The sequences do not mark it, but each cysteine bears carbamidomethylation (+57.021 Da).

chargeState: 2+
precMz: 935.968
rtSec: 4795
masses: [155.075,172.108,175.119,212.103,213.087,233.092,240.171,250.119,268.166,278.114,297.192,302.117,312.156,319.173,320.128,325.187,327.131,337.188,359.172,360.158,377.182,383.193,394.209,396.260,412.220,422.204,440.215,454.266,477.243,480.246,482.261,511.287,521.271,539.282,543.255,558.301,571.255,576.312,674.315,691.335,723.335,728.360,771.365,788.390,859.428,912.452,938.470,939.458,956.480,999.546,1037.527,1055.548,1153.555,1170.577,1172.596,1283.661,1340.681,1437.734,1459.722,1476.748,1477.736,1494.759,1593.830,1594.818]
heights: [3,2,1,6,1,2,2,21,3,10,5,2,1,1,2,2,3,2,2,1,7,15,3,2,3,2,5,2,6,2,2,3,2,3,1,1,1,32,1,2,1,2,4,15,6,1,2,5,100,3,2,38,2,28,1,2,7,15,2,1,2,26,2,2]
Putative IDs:
#1 NYVGPGIDVPAPDVGTSGR 0.99
Mods: none
Formula: C81H127N23O28
Theoretical neutral mass: 1869.9221 Da
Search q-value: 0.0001
Protein: Glutamate dehydrogenase (g.30546, A0A1B6F7Z4)
Protein positions: 198-216
Precursor neutral mass: 1869.921 Da
Fragment annotation: 175.119 y1, 319.173 y3, 477.243 y5, 576.312 y6, 691.335 y7, 788.390 y8, 859.428 y9, 956.480 y10, 1055.548 y11, 1170.577 y12, 1283.661 y13, 1340.681 y14, 1437.734 y15, 1494.759 y16, 1593.830 y17, 278.114 b2, 377.182 b3, 558.301 y6-H2O, 674.315 y7-NH3, 771.365 y8-NH3, 938.470 y10-H2O, 939.458 y10-NH3, 1153.555 y12-NH3, 1476.748 y16-H2O, 1477.736 y16-NH3, 359.172 b3-H2O, 360.158 b3-NH3, 571.255 b6-NH3, 250.119 a2, 212.103 internal GPG, 213.087 internal PD, 268.166 internal PGI, 312.156 internal DVP, 325.187 internal GPGI, 383.193 internal PGID, 480.246 internal PAPDV, 482.261 internal PGIDV

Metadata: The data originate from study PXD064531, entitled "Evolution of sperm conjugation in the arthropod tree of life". Conditions of this sample: organism: Cuerna striata; material: spermatostyles (pooled from several males); extract: SDS-PAGE gel slice, in-gel tryptic digest; fraction: gel slice 3. The peptides come from proteins digested with trypsin. Mass spectrometer: Orbitrap Fusion Lumos.